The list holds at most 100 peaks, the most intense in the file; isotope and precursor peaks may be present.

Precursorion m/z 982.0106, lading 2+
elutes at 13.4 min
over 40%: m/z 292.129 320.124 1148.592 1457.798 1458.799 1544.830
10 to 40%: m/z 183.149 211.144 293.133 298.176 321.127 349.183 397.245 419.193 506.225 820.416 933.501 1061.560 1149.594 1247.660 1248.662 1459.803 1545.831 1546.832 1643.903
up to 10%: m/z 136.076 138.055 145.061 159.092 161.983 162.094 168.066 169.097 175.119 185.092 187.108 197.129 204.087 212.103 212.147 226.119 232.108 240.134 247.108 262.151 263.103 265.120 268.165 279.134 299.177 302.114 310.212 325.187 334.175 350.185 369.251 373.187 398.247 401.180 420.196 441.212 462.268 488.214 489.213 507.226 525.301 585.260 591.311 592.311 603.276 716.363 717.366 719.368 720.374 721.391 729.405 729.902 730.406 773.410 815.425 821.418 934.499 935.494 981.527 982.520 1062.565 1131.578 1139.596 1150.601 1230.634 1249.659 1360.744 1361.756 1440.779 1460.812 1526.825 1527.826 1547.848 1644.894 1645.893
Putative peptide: [Carbamidomethyl]-DFVSPIVSQLTQELSSR - 0.65
Observed mass: 1962.007 Da
Peak annotations:
ion	m/z
y1	175.12
y2	262.15
y3	349.18
y4	462.27
y5	591.31
y6	719.37
y7	820.42
y8	933.50
y9	1061.56
y10	1148.59
y11	1247.66
y12	1360.74
y13	1457.80
y13^2	729.41
y14	1544.83
y15	1643.90
b2	320.12
b3	419.19
b4	506.23
b5	603.28
b6	716.36
b7	815.43
y11-NH3	1230.63
y13-NH3	1440.78
y14-H2O	1526.83
b2-H2O	302.11
b3-H2O	401.18
b4-H2O	488.21
a1	145.06
a2	292.13
internal VS-H2O	169.10
internal PI-CO	183.15
internal SP	185.09
internal VS	187.11
internal PI	211.14
internal SPI	298.18
internal PIV	310.21
internal FVS	334.18
internal VSPI	397.25
internal PIVSQ	525.30
internal PI iso1	212.15
a2 iso1	293.13
internal SPI iso1	299.18
b2 iso1	321.13
y3 iso1	350.19
internal VSPI iso1	398.25
b3 iso1	420.20
b4-H2O iso1	489.21
b4 iso1	507.23
y5 iso1	592.31
b6 iso1	717.37
y6 iso1	720.37
y13^2 iso1	729.90
y13^2 iso2	730.41
y7 iso1	821.42
y8 iso1	934.50
y8 iso2	935.49
y9 iso1	1062.57
y10 iso1	1149.59
y10 iso2	1150.60
y11 iso1	1248.66
y11 iso2	1249.66
y12 iso1	1361.76
y13 iso1	1458.80
y13 iso2	1459.80
y13 iso3	1460.81
y14-H2O iso1	1527.83
y14 iso1	1545.83
y14 iso2	1546.83
y14 iso3	1547.85
y15 iso1	1644.89
y15 iso2	1645.89

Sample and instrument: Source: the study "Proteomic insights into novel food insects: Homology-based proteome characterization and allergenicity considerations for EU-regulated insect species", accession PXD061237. Sample details: material: dried whole insect powder. Cleavage enzyme: trypsin. Measurements were performed with Q Exactive HF as the instrument.